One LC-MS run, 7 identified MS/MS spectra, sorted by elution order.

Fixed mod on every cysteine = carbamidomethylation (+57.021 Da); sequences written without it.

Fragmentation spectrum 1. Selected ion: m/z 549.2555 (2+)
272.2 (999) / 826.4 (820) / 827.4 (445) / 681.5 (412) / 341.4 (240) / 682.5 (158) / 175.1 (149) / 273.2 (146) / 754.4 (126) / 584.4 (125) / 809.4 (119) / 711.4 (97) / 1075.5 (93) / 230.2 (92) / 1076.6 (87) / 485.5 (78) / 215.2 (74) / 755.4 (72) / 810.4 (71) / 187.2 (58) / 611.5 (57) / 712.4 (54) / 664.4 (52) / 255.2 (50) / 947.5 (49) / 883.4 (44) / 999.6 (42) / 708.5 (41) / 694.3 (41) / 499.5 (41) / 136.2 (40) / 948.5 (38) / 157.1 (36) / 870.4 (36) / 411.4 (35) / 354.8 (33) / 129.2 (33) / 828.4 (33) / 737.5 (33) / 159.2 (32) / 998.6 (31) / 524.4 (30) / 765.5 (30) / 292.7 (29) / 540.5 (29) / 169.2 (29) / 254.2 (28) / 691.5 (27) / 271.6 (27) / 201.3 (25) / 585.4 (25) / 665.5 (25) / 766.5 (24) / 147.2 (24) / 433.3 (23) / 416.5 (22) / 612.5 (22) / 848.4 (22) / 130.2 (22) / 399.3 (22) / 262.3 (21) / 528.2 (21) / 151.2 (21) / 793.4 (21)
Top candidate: RFEYDDPR
Reliability: very likely
Runners-up: none close
Labelled peaks:
272.2 (999) (y2) / 826.4 (820) (b6) / 827.4 (445) (b6 M+1) / 681.5 (412) (?) / 341.4 (240) (?) / 682.5 (158) (?) / 175.1 (149) (y1) / 273.2 (146) (?) / 754.4 (126) (?) / 584.4 (125) (?) / 809.4 (119) (b6-NH3) / 711.4 (97) (b5) / 1075.5 (93) (?) / 230.2 (92) (?) / 1076.6 (87) (?) / 485.5 (78) (?) / 215.2 (74) (?) / 755.4 (72) (?) / 810.4 (71) (b6-NH3 M+1) / 187.2 (58) (?) / 611.5 (57) (?) / 712.4 (54) (b5 M+1) / 664.4 (52) (?) / 255.2 (50) (y2-NH3) / 947.5 (49) (?) / 883.4 (44) (?) / 999.6 (42) (?) / 708.5 (41) (?) / 694.3 (41) (b5-NH3) / 499.5 (41) (?) / 136.2 (40) (Y immonium) / 948.5 (38) (?) / 157.1 (36) (y1-H2O) / 870.4 (36) (?) / 411.4 (35) (?) / 354.8 (33) (?) / 129.2 (33) (a1) / 828.4 (33) (?) / 737.5 (33) (?) / 159.2 (32) (?) / 998.6 (31) (?) / 524.4 (30) (?) / 765.5 (30) (?) / 292.7 (29) (?) / 540.5 (29) (?) / 169.2 (29) (?) / 254.2 (28) (y2-H2O) / 691.5 (27) (?) / 271.6 (27) (?) / 201.3 (25) (?) / 585.4 (25) (?) / 665.5 (25) (?) / 766.5 (24) (?) / 147.2 (24) (?) / 433.3 (23) (b3) / 416.5 (22) (?) / 612.5 (22) (?) / 848.4 (22) (?) / 130.2 (22) (?) / 399.3 (22) (?) / 262.3 (21) (?) / 528.2 (21) (?) / 151.2 (21) (?) / 793.4 (21) (?)

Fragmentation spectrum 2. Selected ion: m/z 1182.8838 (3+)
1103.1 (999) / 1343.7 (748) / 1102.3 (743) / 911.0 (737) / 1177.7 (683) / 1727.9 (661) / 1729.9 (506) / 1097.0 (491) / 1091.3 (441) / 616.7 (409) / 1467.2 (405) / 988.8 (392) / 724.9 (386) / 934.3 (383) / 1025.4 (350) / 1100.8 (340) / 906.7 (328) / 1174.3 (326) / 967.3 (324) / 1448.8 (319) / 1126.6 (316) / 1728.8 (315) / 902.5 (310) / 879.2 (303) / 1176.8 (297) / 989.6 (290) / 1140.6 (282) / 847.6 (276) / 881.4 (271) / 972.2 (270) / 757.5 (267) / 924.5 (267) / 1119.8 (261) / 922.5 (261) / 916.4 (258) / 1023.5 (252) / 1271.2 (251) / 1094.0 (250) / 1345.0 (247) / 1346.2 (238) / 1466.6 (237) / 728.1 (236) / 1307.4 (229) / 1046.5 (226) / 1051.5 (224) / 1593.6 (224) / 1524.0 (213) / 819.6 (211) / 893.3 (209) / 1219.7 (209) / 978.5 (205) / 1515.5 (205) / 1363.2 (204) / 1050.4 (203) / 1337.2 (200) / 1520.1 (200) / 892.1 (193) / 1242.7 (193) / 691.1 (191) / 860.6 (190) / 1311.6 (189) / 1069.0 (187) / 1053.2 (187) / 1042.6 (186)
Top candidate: KNEEDGGADEHEHPLTSELDPEKEQEIETIK
Reliability: very likely
Runners-up: none close
Labelled peaks:
1103.1 (999) (?) / 1343.7 (748) (y11) / 1102.3 (743) (y29+++ or b20++) / 911.0 (737) (?) / 1177.7 (683) (?) / 1727.9 (661) (?) / 1729.9 (506) (?) / 1097.0 (491) (?) / 1091.3 (441) (?) / 616.7 (409) (?) / 1467.2 (405) (?) / 988.8 (392) (b18++) / 724.9 (386) (b13++) / 934.3 (383) (?) / 1025.4 (350) (?) / 1100.8 (340) (?) / 906.7 (328) (?) / 1174.3 (326) (?) / 967.3 (324) (?) / 1448.8 (319) (b13) / 1126.6 (316) (?) / 1728.8 (315) (?) / 902.5 (310) (?) / 879.2 (303) (?) / 1176.8 (297) (?) / 989.6 (290) (?) / 1140.6 (282) (y30+++) / 847.6 (276) (?) / 881.4 (271) (?) / 972.2 (270) (?) / 757.5 (267) (?) / 924.5 (267) (?) / 1119.8 (261) (?) / 922.5 (261) (?) / 916.4 (258) (b9 or y23+++) / 1023.5 (252) (?) / 1271.2 (251) (?) / 1094.0 (250) (?) / 1345.0 (247) (?) / 1346.2 (238) (?) / 1466.6 (237) (y26++) / 728.1 (236) (?) / 1307.4 (229) (y22-H2O++) / 1046.5 (226) (?) / 1051.5 (224) (?) / 1593.6 (224) (?) / 1524.0 (213) (y27++) / 819.6 (211) (?) / 893.3 (209) (?) / 1219.7 (209) (?) / 978.5 (205) (?) / 1515.5 (205) (?) / 1363.2 (204) (?) / 1050.4 (203) (y18++) / 1337.2 (200) (?) / 1520.1 (200) (?) / 892.1 (193) (?) / 1242.7 (193) (?) / 691.1 (191) (?) / 860.6 (190) (y7) / 1311.6 (189) (b12) / 1069.0 (187) (?) / 1053.2 (187) (?) / 1042.6 (186) (?)

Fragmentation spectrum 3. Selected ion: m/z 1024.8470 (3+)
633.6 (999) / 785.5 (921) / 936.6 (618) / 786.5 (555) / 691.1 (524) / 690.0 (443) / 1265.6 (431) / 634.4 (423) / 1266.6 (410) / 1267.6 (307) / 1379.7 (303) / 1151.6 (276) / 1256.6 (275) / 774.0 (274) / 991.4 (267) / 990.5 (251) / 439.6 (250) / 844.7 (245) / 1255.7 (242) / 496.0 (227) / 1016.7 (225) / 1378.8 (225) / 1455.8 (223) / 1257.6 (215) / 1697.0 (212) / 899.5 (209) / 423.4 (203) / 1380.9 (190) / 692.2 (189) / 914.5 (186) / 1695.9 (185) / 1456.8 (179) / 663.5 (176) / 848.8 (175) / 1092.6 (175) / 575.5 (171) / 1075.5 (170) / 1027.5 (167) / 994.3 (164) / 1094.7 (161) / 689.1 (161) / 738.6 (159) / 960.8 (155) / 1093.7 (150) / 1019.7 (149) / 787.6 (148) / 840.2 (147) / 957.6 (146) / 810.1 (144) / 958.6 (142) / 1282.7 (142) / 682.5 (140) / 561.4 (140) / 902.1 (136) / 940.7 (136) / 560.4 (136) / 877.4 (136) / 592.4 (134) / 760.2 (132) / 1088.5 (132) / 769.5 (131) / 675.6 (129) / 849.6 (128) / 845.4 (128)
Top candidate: NRPSHVWLCDLPAASLNDQLPQHTFR
Reliability: near certain
Runners-up: none close
Labelled peaks:
633.6 (999) (b10++) / 785.5 (921) (y6) / 936.6 (618) (?) / 786.5 (555) (y6 M+1) / 691.1 (524) (?) / 690.0 (443) (b11++) / 1265.6 (431) (b10) / 634.4 (423) (?) / 1266.6 (410) (b10 M+1) / 1267.6 (307) (?) / 1379.7 (303) (?) / 1151.6 (276) (?) / 1256.6 (275) (?) / 774.0 (274) (b13++) / 991.4 (267) (?) / 990.5 (251) (b8) / 439.6 (250) (b7++) / 844.7 (245) (?) / 1255.7 (242) (y10) / 496.0 (227) (b8++) / 1016.7 (225) (?) / 1378.8 (225) (b11) / 1455.8 (223) (y12) / 1257.6 (215) (?) / 1697.0 (212) (?) / 899.5 (209) (?) / 423.4 (203) (y3) / 1380.9 (190) (?) / 692.2 (189) (?) / 914.5 (186) (?) / 1695.9 (185) (?) / 1456.8 (179) (y12 M+1) / 663.5 (176) (?) / 848.8 (175) (?) / 1092.6 (175) (?) / 575.5 (171) (?) / 1075.5 (170) (?) / 1027.5 (167) (?) / 994.3 (164) (?) / 1094.7 (161) (?) / 689.1 (161) (?) / 738.6 (159) (b12++) / 960.8 (155) (?) / 1093.7 (150) (?) / 1019.7 (149) (?) / 787.6 (148) (?) / 840.2 (147) (?) / 957.6 (146) (b17-H2O++) / 810.1 (144) (?) / 958.6 (142) (?) / 1282.7 (142) (?) / 682.5 (140) (?) / 561.4 (140) (?) / 902.1 (136) (?) / 940.7 (136) (?) / 560.4 (136) (y4) / 877.4 (136) (b7) / 592.4 (134) (b5) / 760.2 (132) (?) / 1088.5 (132) (?) / 769.5 (131) (?) / 675.6 (129) (?) / 849.6 (128) (?) / 845.4 (128) (?)

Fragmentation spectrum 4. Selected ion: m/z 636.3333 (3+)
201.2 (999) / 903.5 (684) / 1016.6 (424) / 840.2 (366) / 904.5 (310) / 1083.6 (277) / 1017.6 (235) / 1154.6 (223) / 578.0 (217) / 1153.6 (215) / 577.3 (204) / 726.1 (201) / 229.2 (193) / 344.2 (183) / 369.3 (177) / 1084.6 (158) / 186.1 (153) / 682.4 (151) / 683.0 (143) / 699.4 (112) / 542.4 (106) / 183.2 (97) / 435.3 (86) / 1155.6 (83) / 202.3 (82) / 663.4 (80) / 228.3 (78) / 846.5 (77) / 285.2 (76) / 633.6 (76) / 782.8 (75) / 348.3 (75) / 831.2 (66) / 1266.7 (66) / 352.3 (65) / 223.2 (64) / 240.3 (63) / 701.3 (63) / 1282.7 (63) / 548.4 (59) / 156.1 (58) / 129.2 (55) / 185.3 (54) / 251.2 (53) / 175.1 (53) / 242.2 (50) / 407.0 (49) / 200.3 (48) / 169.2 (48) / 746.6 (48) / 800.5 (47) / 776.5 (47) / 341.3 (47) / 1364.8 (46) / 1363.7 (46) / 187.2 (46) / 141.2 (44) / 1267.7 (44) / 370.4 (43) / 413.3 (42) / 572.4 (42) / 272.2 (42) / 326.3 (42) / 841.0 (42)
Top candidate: DIDLSPIHIGFGCIPPR
Reliability: near certain
Runners-up: none close
Labelled peaks:
201.2 (999) (a2) / 903.5 (684) (y8) / 1016.6 (424) (y9) / 840.2 (366) (y15++) / 904.5 (310) (y8 M+1) / 1083.6 (277) (?) / 1017.6 (235) (y9 M+1) / 1154.6 (223) (?) / 578.0 (217) (?) / 1153.6 (215) (y10) / 577.3 (204) (y10++) / 726.1 (201) (y13++) / 229.2 (193) (b2) / 344.2 (183) (b3) / 369.3 (177) (y3) / 1084.6 (158) (?) / 186.1 (153) (?) / 682.4 (151) (y6-NH3 or y12++) / 683.0 (143) (?) / 699.4 (112) (y6) / 542.4 (106) (?) / 183.2 (97) (?) / 435.3 (86) (?) / 1155.6 (83) (?) / 202.3 (82) (?) / 663.4 (80) (?) / 228.3 (78) (?) / 846.5 (77) (y7) / 285.2 (76) (?) / 633.6 (76) (b12++) / 782.8 (75) (?) / 348.3 (75) (?) / 831.2 (66) (?) / 1266.7 (66) (y11) / 352.3 (65) (y3-NH3) / 223.2 (64) (?) / 240.3 (63) (?) / 701.3 (63) (?) / 1282.7 (63) (?) / 548.4 (59) (?) / 156.1 (58) (?) / 129.2 (55) (?) / 185.3 (54) (y3++) / 251.2 (53) (?) / 175.1 (53) (y1) / 242.2 (50) (?) / 407.0 (49) (?) / 200.3 (48) (?) / 169.2 (48) (?) / 746.6 (48) (?) / 800.5 (47) (?) / 776.5 (47) (?) / 341.3 (47) (?) / 1364.8 (46) (y12 M+1) / 1363.7 (46) (y12) / 187.2 (46) (?) / 141.2 (44) (?) / 1267.7 (44) (y11 M+1) / 370.4 (43) (y3 M+1) / 413.3 (42) (?) / 572.4 (42) (?) / 272.2 (42) (y2) / 326.3 (42) (b3-H2O) / 841.0 (42) (?)

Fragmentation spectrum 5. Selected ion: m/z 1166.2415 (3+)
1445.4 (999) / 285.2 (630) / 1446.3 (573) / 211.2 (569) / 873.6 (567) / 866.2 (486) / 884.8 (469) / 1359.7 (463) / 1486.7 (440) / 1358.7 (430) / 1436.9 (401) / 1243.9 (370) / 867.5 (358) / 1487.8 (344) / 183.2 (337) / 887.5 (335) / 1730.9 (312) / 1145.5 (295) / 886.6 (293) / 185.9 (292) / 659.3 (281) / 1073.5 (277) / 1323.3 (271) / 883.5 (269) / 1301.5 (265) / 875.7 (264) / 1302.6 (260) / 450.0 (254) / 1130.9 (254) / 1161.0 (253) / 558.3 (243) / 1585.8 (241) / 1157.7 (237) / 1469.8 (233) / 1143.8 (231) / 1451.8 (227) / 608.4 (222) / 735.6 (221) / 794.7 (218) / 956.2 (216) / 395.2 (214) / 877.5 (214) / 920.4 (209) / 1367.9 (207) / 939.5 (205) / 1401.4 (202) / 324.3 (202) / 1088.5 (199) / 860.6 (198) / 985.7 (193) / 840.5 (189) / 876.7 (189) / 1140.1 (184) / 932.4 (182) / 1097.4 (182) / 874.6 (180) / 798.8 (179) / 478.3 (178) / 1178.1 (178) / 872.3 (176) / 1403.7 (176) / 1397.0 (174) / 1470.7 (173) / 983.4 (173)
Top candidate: QGVPIIPFGTGTGLEGGVCAVQGGVCVNLTHMDR
Reliability: very likely
Runners-up: none close
Labelled peaks:
1445.4 (999) (y28++) / 285.2 (630) (b3) / 1446.3 (573) (?) / 211.2 (569) (y3++) / 873.6 (567) (?) / 866.2 (486) (?) / 884.8 (469) (?) / 1359.7 (463) (?) / 1486.7 (440) (y13) / 1358.7 (430) (y12) / 1436.9 (401) (?) / 1243.9 (370) (y24++) / 867.5 (358) (?) / 1487.8 (344) (y13 M+1) / 183.2 (337) (?) / 887.5 (335) (?) / 1730.9 (312) (?) / 1145.5 (295) (y9) / 886.6 (293) (y7) / 185.9 (292) (b2) / 659.3 (281) (y5) / 1073.5 (277) (?) / 1323.3 (271) (y26++) / 883.5 (269) (?) / 1301.5 (265) (y11) / 875.7 (264) (?) / 1302.6 (260) (y11 M+1) / 450.0 (254) (?) / 1130.9 (254) (?) / 1161.0 (253) (?) / 558.3 (243) (y4) / 1585.8 (241) (y14) / 1157.7 (237) (?) / 1469.8 (233) (?) / 1143.8 (231) (?) / 1451.8 (227) (?) / 608.4 (222) (b6) / 735.6 (221) (?) / 794.7 (218) (?) / 956.2 (216) (?) / 395.2 (214) (?) / 877.5 (214) (?) / 920.4 (209) (?) / 1367.9 (207) (?) / 939.5 (205) (?) / 1401.4 (202) (?) / 324.3 (202) (?) / 1088.5 (199) (?) / 860.6 (198) (?) / 985.7 (193) (y8) / 840.5 (189) (?) / 876.7 (189) (?) / 1140.1 (184) (?) / 932.4 (182) (?) / 1097.4 (182) (?) / 874.6 (180) (?) / 798.8 (179) (?) / 478.3 (178) (b5-NH3) / 1178.1 (178) (?) / 872.3 (176) (?) / 1403.7 (176) (?) / 1397.0 (174) (y27++) / 1470.7 (173) (?) / 983.4 (173) (?)

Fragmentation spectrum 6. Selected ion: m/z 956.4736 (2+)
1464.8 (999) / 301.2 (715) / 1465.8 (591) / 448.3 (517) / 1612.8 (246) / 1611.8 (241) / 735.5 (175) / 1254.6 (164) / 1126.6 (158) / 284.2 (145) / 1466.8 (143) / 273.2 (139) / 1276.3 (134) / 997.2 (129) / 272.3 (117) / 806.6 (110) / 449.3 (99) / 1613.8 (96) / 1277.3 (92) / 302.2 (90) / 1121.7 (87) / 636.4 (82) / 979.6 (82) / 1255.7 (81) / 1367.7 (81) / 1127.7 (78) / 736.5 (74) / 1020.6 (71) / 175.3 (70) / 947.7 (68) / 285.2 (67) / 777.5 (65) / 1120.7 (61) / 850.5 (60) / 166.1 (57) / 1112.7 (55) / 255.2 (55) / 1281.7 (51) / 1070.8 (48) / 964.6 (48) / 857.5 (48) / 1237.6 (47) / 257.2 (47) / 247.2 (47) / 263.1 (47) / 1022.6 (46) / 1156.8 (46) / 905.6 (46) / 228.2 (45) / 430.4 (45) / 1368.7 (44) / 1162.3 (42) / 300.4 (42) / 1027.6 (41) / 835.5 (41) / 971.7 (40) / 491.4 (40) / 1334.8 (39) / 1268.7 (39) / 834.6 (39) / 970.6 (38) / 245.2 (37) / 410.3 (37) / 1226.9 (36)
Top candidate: YHFPIQFEDVYNALR
Reliability: near certain
Runners-up: none close
Labelled peaks:
1464.8 (999) (y12) / 301.2 (715) (b2) / 1465.8 (591) (y12 M+1) / 448.3 (517) (b3) / 1612.8 (246) (y13 M+1) / 1611.8 (241) (y13) / 735.5 (175) (y6) / 1254.6 (164) (y10) / 1126.6 (158) (y9) / 284.2 (145) (b2-NH3) / 1466.8 (143) (?) / 273.2 (139) (a2) / 1276.3 (134) (?) / 997.2 (129) (?) / 272.3 (117) (?) / 806.6 (110) (y13++) / 449.3 (99) (b3 M+1) / 1613.8 (96) (?) / 1277.3 (92) (?) / 302.2 (90) (?) / 1121.7 (87) (?) / 636.4 (82) (y5) / 979.6 (82) (y8) / 1255.7 (81) (y10 M+1) / 1367.7 (81) (y11) / 1127.7 (78) (y9 M+1) / 736.5 (74) (y6 M+1) / 1020.6 (71) (?) / 175.3 (70) (y1) / 947.7 (68) (prec-H2O++) / 285.2 (67) (?) / 777.5 (65) (?) / 1120.7 (61) (?) / 850.5 (60) (y7) / 166.1 (57) (?) / 1112.7 (55) (?) / 255.2 (55) (?) / 1281.7 (51) (?) / 1070.8 (48) (?) / 964.6 (48) (?) / 857.5 (48) (?) / 1237.6 (47) (y10-NH3) / 257.2 (47) (?) / 247.2 (47) (?) / 263.1 (47) (?) / 1022.6 (46) (?) / 1156.8 (46) (?) / 905.6 (46) (a7) / 228.2 (45) (?) / 430.4 (45) (b3-H2O) / 1368.7 (44) (y11 M+1) / 1162.3 (42) (?) / 300.4 (42) (?) / 1027.6 (41) (?) / 835.5 (41) (?) / 971.7 (40) (?) / 491.4 (40) (?) / 1334.8 (39) (?) / 1268.7 (39) (?) / 834.6 (39) (?) / 970.6 (38) (?) / 245.2 (37) (?) / 410.3 (37) (?) / 1226.9 (36) (?)

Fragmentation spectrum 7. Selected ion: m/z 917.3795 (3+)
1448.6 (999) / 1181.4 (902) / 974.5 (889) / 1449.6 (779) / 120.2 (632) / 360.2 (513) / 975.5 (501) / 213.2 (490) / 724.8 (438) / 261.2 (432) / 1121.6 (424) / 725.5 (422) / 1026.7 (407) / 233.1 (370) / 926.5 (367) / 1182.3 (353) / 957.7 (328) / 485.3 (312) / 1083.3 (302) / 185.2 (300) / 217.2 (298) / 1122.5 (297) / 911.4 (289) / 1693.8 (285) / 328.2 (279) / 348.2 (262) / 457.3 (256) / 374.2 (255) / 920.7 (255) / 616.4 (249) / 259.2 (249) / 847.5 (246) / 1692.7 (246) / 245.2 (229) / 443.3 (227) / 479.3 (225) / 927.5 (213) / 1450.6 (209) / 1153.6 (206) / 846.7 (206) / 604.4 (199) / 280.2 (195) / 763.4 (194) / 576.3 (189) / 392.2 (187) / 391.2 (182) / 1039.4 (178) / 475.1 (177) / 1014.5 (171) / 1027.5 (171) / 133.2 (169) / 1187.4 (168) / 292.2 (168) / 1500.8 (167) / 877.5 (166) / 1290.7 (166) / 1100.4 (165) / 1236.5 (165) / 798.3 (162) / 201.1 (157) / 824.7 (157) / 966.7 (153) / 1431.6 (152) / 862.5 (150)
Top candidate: EMMCFPDFPFPDDFPNFMHNSK
Reliability: near certain
Runners-up: none close
Labelled peaks:
1448.6 (999) (y12) / 1181.4 (902) (?) / 974.5 (889) (y8) / 1449.6 (779) (y12 M+1) / 120.2 (632) (F immonium) / 360.2 (513) (?) / 975.5 (501) (y8 M+1) / 213.2 (490) (?) / 724.8 (438) (y12++) / 261.2 (432) (b2) / 1121.6 (424) (y9) / 725.5 (422) (?) / 1026.7 (407) (y17++) / 233.1 (370) (a2) / 926.5 (367) (?) / 1182.3 (353) (?) / 957.7 (328) (?) / 485.3 (312) (y4) / 1083.3 (302) (?) / 185.2 (300) (?) / 217.2 (298) (y2-NH3) / 1122.5 (297) (y9 M+1) / 911.4 (289) (?) / 1693.8 (285) (y14 M+1) / 328.2 (279) (?) / 348.2 (262) (y3) / 457.3 (256) (?) / 374.2 (255) (b3-H2O) / 920.7 (255) (y15++) / 616.4 (249) (y5) / 259.2 (249) (?) / 847.5 (246) (?) / 1692.7 (246) (y14) / 245.2 (229) (?) / 443.3 (227) (?) / 479.3 (225) (?) / 927.5 (213) (?) / 1450.6 (209) (?) / 1153.6 (206) (?) / 846.7 (206) (y14++) / 604.4 (199) (?) / 280.2 (195) (?) / 763.4 (194) (y6) / 576.3 (189) (?) / 392.2 (187) (b3) / 391.2 (182) (?) / 1039.4 (178) (?) / 475.1 (177) (?) / 1014.5 (171) (?) / 1027.5 (171) (?) / 133.2 (169) (?) / 1187.4 (168) (?) / 292.2 (168) (?) / 1500.8 (167) (?) / 877.5 (166) (y7) / 1290.7 (166) (?) / 1100.4 (165) (y18++) / 1236.5 (165) (y10) / 798.3 (162) (y13++) / 201.1 (157) (?) / 824.7 (157) (?) / 966.7 (153) (?) / 1431.6 (152) (y12-NH3) / 862.5 (150) (?)

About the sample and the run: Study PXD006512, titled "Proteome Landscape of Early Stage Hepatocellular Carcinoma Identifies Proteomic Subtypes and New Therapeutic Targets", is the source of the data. This sample is of Homo sapiens origin. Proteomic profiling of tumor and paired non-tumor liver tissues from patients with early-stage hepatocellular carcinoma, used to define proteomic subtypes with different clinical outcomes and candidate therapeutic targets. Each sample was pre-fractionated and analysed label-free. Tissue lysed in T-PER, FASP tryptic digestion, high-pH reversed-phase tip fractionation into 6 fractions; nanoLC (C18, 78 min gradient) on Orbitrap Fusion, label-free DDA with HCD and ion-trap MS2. Enzyme used for proteolysis: trypsin. Fragment spectra were generated by HCD and measured on Orbitrap Fusion. MS2 resolution: low (0.5 m/z tolerance).